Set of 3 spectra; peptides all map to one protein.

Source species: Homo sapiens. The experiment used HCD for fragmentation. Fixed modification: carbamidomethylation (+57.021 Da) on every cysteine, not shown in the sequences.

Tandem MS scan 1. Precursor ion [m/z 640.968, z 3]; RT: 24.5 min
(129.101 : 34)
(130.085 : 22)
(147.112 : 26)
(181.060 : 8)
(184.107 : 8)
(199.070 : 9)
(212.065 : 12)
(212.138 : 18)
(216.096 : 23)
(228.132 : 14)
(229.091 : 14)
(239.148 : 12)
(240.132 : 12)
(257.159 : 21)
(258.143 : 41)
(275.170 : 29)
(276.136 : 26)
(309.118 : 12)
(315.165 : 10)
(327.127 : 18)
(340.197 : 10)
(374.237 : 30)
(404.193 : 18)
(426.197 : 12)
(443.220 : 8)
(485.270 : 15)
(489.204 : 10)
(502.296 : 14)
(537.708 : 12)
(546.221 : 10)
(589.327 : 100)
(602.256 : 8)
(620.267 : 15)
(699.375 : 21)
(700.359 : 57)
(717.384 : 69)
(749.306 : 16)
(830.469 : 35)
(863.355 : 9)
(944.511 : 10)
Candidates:
* M(+15.99)KQSEENNNLQSQVQK (confidence 99%)
Annotated peaks: 129.101 (y1-H2O); 130.085 (y1-NH3); 147.112 (y1); 212.138 (b2-CH4SO); 216.096 (internal QS); 228.132 (internal NL); 229.091 (internal NN); 257.159 (y2-H2O); 258.143 (y2-NH3); 275.170 (y2); 276.136 (b2); 315.165 (internal SQV); 340.197 (b3-CH4SO); 374.237 (y3); 404.193 (b3); 443.220 (internal NLQS); 485.270 (y4-NH3); 489.204 (b8++); 502.296 (y4); 537.708 (b9-NH3++); 546.221 (b9++); 589.327 (y5); 602.256 (b5-H2O); 620.267 (b5); 699.375 (y6-H2O); 700.359 (y6-NH3); 717.384 (y6); 749.306 (b6); 830.469 (y7); 863.355 (b7); 944.511 (y8)

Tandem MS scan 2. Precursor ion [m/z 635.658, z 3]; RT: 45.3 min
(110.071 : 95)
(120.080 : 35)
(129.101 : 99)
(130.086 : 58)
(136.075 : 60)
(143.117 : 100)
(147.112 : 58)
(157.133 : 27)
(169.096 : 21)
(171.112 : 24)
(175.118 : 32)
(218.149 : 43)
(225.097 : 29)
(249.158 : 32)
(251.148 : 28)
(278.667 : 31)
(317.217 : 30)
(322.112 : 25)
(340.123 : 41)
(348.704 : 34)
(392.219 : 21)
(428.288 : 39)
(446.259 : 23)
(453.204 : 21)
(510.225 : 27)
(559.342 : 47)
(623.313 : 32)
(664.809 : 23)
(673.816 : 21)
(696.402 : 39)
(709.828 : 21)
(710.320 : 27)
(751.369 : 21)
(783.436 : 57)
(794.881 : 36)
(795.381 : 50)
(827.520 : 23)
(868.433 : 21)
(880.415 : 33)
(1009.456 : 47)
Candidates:
* GLSDHIQEELSHLEVAK (confidence 99%)
Annotated peaks: 110.071 (imm(H)); 129.101 (y1-H2O); 130.086 (y1-NH3); 143.117 (a2); 147.112 (y1); 171.112 (b2); 218.149 (y2); 225.097 (internal SH); 251.148 (internal HI); 317.217 (y3); 322.112 (internal SDH-H2O); 340.123 (internal SDH); 348.704 (y6++); 392.219 (y7++); 446.259 (y4); 453.204 (internal LSDH); 510.225 (b5); 559.342 (y5); 623.313 (b6); 664.809 (b12-H2O++); 673.816 (b12++); 696.402 (y6); 751.369 (b7); 783.436 (y7); 794.881 (b14++); 795.381 (b14++ 13C); 880.415 (b8); 1009.456 (b9)

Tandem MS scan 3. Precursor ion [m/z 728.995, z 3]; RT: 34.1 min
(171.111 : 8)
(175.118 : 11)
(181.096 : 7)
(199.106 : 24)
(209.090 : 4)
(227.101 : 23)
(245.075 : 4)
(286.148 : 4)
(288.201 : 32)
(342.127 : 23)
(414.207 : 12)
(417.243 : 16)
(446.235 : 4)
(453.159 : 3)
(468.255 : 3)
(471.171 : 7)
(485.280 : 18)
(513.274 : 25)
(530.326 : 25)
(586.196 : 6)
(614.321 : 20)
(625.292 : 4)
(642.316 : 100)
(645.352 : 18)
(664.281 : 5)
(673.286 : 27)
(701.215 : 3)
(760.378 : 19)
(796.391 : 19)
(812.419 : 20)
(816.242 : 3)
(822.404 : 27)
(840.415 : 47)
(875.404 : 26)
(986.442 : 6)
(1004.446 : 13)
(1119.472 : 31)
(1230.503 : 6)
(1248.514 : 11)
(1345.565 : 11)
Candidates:
* REQVEPTPEDEDDDIELR (confidence 99%)
Annotated peaks: 171.111 (internal PT-CO); 175.118 (y1); 181.096 (internal PT-H2O); 199.106 (internal PT); 209.090 (internal EP-H2O); 227.101 (internal EP); 245.075 (internal ED); 286.148 (b2); 288.201 (y2); 342.127 (internal PED); 414.207 (b3); 417.243 (y3); 471.171 (internal PEDE); 485.280 (a4); 513.274 (b4); 530.326 (y4); 586.196 (internal PEDED); 614.321 (a5); 625.292 (b5-NH3); 642.316 (b5); 645.352 (y5); 664.281 (y11-H2O++); 673.286 (y11++); 760.378 (y6); 812.419 (a7); 822.404 (b7-H2O); 840.415 (b7); 875.404 (y7); 986.442 (y8-H2O); 1004.446 (y8); 1119.472 (y9); 1230.503 (y10-H2O); 1248.514 (y10); 1345.565 (y11)

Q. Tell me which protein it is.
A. Retrotransposon-derived protein PEG10 (PEG10, Q86TG7).

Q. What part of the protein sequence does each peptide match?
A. MKQSEENNNLQSQVQK (21-36), REQVEPTPEDEDDDIELR (45-62), GLSDHIQEELSHLEVAK (209-225).

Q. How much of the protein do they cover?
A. 7% of the sequence (51 out of 708 residues).